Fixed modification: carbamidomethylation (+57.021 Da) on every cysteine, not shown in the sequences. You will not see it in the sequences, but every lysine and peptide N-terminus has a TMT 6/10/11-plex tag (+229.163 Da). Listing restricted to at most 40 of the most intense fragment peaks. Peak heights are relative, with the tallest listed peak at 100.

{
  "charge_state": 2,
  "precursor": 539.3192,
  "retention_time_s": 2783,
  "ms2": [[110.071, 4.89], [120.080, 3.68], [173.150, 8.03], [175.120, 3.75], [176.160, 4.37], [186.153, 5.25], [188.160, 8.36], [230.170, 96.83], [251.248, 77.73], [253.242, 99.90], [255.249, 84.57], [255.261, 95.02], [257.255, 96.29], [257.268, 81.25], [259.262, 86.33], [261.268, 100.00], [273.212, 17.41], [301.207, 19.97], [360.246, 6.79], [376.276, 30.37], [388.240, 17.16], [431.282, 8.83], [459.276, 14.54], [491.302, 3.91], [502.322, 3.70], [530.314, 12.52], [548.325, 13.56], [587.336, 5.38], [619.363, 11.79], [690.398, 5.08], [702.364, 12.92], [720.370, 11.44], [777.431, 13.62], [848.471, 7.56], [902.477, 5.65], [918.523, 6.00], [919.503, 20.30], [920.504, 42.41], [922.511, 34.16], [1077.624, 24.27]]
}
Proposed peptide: ASAAGDK
Certainty: confident, 99%
Modifications: only the fixed ones | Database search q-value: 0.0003 | Order not fixed by the main ion series: none
Peaks accounted for:
* 376.276 = y1
* 491.302 = y2
* 548.325 = y3
* 619.363 = y4
* 690.398 = y5
* 777.431 = y6
* 301.207 = b1
* 388.240 = b2
* 459.276 = b3
* 530.314 = b4
* 587.336 = b5
* 702.364 = b6
* 273.212 = a1
* 360.246 = a2
* 431.282 = a3
* 502.322 = a4
* 230.170 = intact tag

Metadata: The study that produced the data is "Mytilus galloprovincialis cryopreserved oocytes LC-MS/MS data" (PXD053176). The sample is from Mytilus galloprovincialis. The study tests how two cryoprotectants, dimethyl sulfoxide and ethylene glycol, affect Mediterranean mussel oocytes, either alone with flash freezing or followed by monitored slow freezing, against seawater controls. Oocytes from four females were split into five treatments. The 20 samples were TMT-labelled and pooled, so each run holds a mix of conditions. Recorded for this sample: material: oocytes; multiplexed conditions: seawater control, DMSO 1.5 M, ethylene glycol 1.5 M, each cryoprotectant with flash freezing or monitored slow freezing; fraction: 4. Proteolysis: trypsin. Instrument | LTQ Orbitrap Elite.